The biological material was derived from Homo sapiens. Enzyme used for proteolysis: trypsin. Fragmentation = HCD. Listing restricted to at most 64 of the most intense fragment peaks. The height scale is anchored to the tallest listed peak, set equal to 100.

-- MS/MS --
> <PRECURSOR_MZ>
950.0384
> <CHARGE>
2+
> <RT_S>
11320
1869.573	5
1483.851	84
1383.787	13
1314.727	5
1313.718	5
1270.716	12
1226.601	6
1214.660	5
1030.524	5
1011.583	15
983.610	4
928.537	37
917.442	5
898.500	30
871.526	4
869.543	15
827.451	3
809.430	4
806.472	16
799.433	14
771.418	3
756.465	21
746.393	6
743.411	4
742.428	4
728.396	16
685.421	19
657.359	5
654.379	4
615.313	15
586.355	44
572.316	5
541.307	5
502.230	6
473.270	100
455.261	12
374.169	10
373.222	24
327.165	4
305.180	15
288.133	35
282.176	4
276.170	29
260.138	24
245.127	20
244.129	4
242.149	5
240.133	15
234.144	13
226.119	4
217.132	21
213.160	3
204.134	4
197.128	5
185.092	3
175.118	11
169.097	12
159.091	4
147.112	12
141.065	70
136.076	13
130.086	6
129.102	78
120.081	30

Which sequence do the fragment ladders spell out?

Precursor: m/z 950.0384; charge: 2+; neutral mass: 1898.062 Da.

y ions read from the C-terminal end; the starting point is water plus a proton (19.018):
y1 147.112: +128.094 = K
y2 234.144: +87.032 = S
y3 305.180: +71.036 = A
y5 473.270: +168.090 = possibly A + P
y6 586.355: +113.085 = L/I
y7 685.421: +99.066 = V
y8 756.465: +71.044 = A
y9 869.543: +113.078 = L/I
y ion 1483.851: +614.308 = a gap, left open
MH+ - last y ion: 415.22 = a gap, left open

Series: b; read from: N-terminus; start: a proton (1.007):
b1 141.065: +140.058 = P with the terminal +43.01
b2 288.133: +147.068 = F
b ion 917.442: +629.309 = a gap, left open
b ion 1030.524: +113.082 = L/I
b ion 1214.660: +184.136 = possibly A + L/I
b ion 1313.718: +99.058 = V

b 288.133 plus y 1483.851 differs from the neutral mass plus two protons by 128.09 = K
b 917.442 plus y 1483.851 differs from the neutral mass plus two protons by 501.22 = a gap, left open

What the steps support is [+43.0058]-PFK<gap 501.22>LLAVL<gap 168.090>ASK; they leave the rest open. L stands for leucine or isoleucine, which have the same mass.

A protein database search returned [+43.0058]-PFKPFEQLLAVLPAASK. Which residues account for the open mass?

Gap 501.22 -> PFEQ (501.222)
Gap 168.090 -> PA (168.090)
Its calculated mass is 1898.067 Da, and the precursor gives 1898.062.

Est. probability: 99%
Interpreted peaks: 147.112: y1, 234.144: y2, 305.180: y3, 473.270: y5, 586.355: y6, 685.421: y7, 756.465: y8, 869.543: y9, 1483.851: y14, 742.428: y14^2, 806.472: y15^2, 141.065: b1, 288.133: b2, 917.442: b7, 1030.524: b8, 572.316: b9^2, 1214.660: b10, 1313.718: b11, 657.359: b11^2, 129.102: y1-H2O, 130.086: y1-NH3, 455.261: y5-H2O, 260.138: a2, 169.097: PA internal, 213.160: VL internal, 217.132: PF-CO internal, 240.133: PAA internal, 242.149: QL internal, 245.127: PF internal, 276.170: FK internal, 327.165: PAAS internal, 373.222: FKP internal, 374.169: PFE internal, 502.230: PFEQ internal, 615.313: PFEQL internal, 728.396: PFEQLL internal, 120.081: imm(F), 1314.727: b11 M+1